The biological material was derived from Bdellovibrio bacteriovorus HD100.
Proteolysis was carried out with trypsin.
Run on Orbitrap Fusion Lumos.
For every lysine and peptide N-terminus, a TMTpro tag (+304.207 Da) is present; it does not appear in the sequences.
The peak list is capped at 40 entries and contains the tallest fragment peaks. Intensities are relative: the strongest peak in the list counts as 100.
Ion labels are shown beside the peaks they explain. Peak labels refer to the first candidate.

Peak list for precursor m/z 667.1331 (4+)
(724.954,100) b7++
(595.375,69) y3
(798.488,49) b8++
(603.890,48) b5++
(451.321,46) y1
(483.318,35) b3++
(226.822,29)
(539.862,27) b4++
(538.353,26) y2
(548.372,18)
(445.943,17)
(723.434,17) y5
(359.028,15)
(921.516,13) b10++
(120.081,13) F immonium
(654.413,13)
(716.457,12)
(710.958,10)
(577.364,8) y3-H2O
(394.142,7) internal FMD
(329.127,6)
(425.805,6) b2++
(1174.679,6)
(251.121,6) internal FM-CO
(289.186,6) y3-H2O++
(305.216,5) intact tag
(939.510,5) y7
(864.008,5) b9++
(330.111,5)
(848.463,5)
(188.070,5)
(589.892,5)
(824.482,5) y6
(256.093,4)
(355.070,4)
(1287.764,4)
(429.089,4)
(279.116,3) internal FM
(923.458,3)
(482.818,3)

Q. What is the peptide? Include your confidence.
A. LKDLQEIFMDTGAGSK [99%]

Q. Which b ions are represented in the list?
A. b2, b3, b4, b5, b7, b8, b9 and b10.

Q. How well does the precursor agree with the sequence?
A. The calculated m/z is 667.1317, so the error is +2.0 ppm.